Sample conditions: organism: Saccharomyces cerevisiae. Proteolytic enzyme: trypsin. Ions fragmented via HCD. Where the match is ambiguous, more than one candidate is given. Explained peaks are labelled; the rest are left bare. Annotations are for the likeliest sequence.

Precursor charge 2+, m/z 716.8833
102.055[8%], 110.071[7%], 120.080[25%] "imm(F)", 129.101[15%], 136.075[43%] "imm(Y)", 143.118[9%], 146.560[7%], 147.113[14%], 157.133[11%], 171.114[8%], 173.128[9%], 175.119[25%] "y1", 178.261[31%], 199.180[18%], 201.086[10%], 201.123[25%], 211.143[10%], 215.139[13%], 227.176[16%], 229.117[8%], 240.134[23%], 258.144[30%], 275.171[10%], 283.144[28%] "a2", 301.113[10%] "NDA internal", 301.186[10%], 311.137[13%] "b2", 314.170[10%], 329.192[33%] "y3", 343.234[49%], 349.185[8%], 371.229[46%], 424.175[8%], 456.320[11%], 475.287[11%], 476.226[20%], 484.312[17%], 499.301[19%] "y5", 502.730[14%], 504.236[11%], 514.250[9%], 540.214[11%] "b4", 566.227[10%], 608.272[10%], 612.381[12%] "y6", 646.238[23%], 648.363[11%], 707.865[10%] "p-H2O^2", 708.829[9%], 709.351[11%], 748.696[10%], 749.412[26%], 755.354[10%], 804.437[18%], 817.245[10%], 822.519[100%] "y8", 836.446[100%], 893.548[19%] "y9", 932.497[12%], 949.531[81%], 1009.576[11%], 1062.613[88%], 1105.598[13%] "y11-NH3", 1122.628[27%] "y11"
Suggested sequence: YFNDAPLLAVPGR [99%]
Modifications: none
Chemical formula: C67H101N17O18
Monoisotopic mass: 1431.7510 Da
Bonds covered: 7 of 12
Another precursor seems to contribute: LSGIIISTSVLSSR (2+, m/z 716.92): b2 201.123, b3 258.144, y3 349.185, b4 371.229, b5 484.312, y6 648.363, y7 749.412, y8 836.446, y9 949.531, y10 1062.613